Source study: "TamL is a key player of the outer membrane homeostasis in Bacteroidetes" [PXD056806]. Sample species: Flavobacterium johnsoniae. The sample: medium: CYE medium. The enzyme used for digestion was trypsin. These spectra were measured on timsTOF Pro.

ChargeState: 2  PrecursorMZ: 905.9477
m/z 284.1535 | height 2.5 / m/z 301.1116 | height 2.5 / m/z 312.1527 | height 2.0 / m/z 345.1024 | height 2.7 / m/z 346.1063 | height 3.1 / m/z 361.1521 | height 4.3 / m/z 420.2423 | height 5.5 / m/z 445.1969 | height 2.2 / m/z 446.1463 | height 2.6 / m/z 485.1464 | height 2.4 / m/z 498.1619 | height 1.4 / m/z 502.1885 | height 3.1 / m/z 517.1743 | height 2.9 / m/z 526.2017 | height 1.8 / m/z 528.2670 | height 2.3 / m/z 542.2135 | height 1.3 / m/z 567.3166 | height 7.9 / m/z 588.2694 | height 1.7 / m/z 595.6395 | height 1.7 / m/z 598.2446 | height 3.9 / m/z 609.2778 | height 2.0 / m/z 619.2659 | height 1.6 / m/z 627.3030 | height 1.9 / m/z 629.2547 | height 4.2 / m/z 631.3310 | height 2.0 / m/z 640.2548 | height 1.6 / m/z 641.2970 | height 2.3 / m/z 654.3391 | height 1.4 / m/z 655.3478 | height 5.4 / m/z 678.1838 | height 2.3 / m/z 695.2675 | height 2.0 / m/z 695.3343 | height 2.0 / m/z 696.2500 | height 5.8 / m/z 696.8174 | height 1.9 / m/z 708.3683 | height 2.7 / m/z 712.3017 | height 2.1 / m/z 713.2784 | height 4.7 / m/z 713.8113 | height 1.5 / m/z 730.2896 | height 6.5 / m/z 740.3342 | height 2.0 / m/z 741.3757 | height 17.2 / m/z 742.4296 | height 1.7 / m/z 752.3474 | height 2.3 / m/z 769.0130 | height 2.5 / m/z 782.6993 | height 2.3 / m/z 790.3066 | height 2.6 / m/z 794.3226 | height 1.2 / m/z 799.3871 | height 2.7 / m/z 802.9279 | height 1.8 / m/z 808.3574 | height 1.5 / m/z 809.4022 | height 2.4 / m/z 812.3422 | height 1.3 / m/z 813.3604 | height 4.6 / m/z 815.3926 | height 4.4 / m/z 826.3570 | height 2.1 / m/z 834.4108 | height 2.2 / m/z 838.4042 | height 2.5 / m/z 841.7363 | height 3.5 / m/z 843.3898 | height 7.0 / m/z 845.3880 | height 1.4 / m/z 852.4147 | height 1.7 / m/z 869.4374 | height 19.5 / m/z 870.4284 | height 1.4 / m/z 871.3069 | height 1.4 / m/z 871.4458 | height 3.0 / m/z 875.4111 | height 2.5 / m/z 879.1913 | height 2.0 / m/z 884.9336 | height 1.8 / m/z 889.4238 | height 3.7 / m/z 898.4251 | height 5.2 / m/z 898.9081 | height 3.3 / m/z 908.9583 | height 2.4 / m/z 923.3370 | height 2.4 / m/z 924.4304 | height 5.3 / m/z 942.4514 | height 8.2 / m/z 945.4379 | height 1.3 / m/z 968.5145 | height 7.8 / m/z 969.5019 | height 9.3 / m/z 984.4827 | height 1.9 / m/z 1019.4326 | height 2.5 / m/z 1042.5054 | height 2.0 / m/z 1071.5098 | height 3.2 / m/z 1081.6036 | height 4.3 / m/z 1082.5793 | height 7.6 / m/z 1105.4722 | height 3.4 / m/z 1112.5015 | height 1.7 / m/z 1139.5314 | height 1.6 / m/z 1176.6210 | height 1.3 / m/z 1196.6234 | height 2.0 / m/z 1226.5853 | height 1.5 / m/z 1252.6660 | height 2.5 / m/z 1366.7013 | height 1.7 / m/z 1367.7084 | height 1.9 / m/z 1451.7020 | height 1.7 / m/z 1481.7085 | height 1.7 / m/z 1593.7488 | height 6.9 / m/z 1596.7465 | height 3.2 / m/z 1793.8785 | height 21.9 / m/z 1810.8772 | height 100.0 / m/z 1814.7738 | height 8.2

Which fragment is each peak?
420.24 [y4] | 567.32 [y5] | 654.34 [y6] | 741.38 [y7] | 869.44 [y8] | 968.51 [y9] | 1081.60 [y10] | 1252.67 [y12] | 1366.70 [y13] | 1481.71 [y14] | 1596.75 [y15] | 445.20 [b4] | 730.29 [b7] | 843.39 [b8] | 942.45 [b9] | 852.41 [y8-NH3] | 312.15 [b3-H2O] | 542.21 [b5-NH3] | 598.24 [b6-H2O] | 712.30 [b7-H2O] | 713.28 [b7-NH3] | 826.36 [b8-NH3] | 924.43 [b9-H2O] | 1139.53 [b11-H2O] | 1226.59 [b12-H2O] | 815.39 [a8] | 1810.88 [precursor] | 345.10 [internal DDN] | 1367.71 [y13 isotope]

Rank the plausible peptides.
ITDDNGNLVQSSFSSVK
Est. probability: 0.99

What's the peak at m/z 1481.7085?
It is y14 at m/z 1481.7085: the last 14 residues (DNGNLVQSSFSSVK), charge 1+.

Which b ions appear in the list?
b4, b7, b8 and b9.

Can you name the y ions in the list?
y4, y5, y6, y7, y8, y9, y10, y12, y13, y14 and y15.

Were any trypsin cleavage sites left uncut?
No.